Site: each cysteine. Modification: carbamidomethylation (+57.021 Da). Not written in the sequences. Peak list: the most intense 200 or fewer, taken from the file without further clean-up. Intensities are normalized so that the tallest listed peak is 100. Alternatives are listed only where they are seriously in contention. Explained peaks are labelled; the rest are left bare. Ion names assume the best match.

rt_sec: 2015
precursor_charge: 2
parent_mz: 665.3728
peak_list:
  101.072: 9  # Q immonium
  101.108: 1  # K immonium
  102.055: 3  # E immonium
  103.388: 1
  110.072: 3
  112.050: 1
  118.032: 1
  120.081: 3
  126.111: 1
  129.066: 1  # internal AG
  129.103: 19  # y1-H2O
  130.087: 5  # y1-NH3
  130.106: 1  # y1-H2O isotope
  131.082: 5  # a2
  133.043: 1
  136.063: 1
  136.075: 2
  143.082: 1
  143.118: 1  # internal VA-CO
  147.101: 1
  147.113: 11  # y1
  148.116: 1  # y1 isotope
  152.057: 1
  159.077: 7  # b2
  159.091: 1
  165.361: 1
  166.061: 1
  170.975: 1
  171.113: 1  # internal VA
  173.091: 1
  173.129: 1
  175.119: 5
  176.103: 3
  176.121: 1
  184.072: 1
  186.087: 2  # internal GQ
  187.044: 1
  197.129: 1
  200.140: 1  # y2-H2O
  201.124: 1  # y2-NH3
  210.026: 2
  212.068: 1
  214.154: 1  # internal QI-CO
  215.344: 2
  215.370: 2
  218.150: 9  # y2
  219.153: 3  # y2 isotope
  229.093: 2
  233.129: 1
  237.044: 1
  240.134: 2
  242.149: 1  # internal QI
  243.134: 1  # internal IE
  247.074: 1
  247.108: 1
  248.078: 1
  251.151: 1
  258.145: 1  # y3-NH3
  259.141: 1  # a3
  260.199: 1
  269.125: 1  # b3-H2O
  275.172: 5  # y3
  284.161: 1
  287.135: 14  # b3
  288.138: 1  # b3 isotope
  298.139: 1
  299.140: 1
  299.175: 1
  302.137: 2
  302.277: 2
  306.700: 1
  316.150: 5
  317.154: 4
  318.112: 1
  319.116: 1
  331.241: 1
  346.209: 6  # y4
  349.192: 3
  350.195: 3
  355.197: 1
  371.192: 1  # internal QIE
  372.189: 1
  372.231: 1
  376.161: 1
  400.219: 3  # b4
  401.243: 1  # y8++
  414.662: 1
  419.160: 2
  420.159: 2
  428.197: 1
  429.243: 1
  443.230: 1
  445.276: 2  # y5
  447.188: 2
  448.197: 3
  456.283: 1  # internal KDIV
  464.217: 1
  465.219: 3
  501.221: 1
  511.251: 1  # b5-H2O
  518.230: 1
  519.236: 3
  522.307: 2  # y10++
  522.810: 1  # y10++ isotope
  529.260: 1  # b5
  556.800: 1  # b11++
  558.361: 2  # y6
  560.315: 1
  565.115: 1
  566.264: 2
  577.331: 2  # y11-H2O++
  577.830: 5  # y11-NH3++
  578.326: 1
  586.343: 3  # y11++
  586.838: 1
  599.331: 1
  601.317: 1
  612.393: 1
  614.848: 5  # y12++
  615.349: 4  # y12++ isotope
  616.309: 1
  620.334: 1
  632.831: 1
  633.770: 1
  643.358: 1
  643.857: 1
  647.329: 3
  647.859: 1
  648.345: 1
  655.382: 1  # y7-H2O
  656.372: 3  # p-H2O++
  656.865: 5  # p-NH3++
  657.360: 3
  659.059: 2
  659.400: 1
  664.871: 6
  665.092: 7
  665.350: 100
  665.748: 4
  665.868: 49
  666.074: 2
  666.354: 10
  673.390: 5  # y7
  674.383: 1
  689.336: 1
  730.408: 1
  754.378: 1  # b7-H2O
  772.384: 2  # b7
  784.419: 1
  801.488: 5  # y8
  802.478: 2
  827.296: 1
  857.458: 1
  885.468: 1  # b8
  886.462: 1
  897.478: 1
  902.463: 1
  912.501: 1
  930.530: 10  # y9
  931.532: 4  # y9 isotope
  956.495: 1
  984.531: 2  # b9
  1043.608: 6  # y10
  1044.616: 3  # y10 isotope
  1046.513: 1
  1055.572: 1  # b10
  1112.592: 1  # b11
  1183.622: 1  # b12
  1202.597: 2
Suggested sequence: TGQIEKDIVAGAK
Assignment confidence: 99%
PTMs: none | Chemical formula: C57H100N16O20 | Theoretical neutral mass: 1328.7300 Da | Error: +0.8 ppm | Backbone bonds with an ion: 12 of 12 | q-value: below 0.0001 | From protein: Immunophilin (Esi_0355_0021, D7FZ58) | Measured neutral mass: 1328.731 Da

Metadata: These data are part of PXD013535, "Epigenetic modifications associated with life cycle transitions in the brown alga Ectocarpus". This sample is of Ectocarpus siliculosus origin. Experimental condition: strain: Ec32; material: histones from isolated nuclei; extract: acid-extracted histones, SDS-PAGE gel band, protease digest. Protease used: trypsin. Setup: Q Exactive HF-X, HCD.